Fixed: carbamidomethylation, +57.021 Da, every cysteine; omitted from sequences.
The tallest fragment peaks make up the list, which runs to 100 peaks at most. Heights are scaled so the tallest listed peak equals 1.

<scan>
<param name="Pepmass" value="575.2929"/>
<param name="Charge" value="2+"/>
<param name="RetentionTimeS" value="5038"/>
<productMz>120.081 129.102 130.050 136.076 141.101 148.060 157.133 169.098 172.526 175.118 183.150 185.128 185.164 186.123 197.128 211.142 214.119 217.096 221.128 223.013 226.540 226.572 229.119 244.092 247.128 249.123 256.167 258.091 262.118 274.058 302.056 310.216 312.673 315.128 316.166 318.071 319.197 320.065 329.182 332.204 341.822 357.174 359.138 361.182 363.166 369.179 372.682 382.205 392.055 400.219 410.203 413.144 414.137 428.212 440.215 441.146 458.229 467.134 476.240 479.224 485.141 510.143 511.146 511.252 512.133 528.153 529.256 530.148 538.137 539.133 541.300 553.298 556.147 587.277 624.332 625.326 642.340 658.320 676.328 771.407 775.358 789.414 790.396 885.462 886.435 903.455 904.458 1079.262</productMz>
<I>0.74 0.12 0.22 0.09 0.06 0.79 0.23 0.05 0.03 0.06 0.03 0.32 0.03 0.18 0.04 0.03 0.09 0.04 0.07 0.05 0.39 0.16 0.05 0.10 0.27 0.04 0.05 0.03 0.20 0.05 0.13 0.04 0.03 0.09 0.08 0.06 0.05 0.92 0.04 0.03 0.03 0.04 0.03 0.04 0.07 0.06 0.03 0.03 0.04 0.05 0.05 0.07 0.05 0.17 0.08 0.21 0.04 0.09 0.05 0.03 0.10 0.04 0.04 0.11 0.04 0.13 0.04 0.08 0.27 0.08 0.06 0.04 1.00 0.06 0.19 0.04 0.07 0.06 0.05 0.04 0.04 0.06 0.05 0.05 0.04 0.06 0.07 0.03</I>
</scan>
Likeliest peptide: IAAGDLTFNVE
Confidence: 99%
PTMs: none
Formula: C51H80N12O18
Cleavages seen: 8 of 10
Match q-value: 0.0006
Source protein: Methyl-accepting chemotaxis protein (CBS1_04290, A0ABX5QRQ1)
Protein positions: 230-240
Protein's organism: Fervidobacterium changbaicum
Observed mass: 1148.571 Da
Cleavage: one end was not made by the enzyme
Order not shown by the fragments: I1-A2, G4-D5
Fragment matches: 120.081 = immonium F, 130.050 = y1-H2O, 148.060 = y1, 157.133 = a2, 185.128 = b2, 229.119 = y2-H2O, 244.092 = internal AGD, 247.128 = y2, 256.167 = b3, 315.128 = internal AAGD, 357.174 = internal AGDL, 363.166 = internal TFN, 400.219 = a5, 410.203 = b5-H2O, 428.212 = b5, 541.300 = b6, 624.332 = b7-H2O, 642.340 = b7, 771.407 = b8-H2O, 789.414 = b8, 886.435 = b9-NH3, 903.455 = b9

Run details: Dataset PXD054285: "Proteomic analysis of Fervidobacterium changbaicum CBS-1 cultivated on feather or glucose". This one is from Fervidobacterium changbaicum. For digestion, trypsin was used. Spectrometer: Orbitrap Exploris 480.